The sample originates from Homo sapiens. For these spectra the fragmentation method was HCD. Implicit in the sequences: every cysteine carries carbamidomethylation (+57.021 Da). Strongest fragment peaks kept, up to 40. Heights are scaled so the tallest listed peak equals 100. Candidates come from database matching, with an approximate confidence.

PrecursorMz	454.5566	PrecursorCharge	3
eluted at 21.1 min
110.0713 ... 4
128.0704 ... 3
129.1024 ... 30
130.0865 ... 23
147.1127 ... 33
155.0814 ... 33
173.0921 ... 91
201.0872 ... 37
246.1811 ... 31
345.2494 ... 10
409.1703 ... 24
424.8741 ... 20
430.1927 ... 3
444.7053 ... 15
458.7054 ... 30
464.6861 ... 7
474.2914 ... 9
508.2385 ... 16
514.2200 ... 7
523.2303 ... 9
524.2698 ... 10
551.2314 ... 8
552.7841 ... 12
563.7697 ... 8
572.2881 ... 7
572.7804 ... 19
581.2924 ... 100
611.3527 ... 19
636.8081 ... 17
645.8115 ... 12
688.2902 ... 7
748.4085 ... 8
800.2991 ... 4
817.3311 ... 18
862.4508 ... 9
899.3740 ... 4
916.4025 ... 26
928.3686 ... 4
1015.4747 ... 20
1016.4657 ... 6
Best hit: AEGGGQNHHEVVK
ID confidence: very strong, 99%
Runners-up: none
Mods: none; Source protein: Vascular endothelial growth factor A, long form (VEGFA, P15692); Taxon: Homo sapiens; Order not shown by the fragments: G5-Q6
Peaks accounted for: 110.0713 [immonium H], 129.1024 [y1-H2O], 130.0865 [y1-NH3], 147.1127 [y1], 173.0921 [a2], 201.0872 [b2], 246.1811 [y2], 345.2494 [y3], 474.2914 [y4], 524.2698 [y9^2], 552.7841 [y10^2], 572.2881 [y11-H2O^2], 572.7804 [y11-NH3^2], 581.2924 [y11^2], 611.3527 [y5], 636.8081 [y12-H2O^2], 645.8115 [y12^2], 748.4085 [y6], 862.4508 [y7]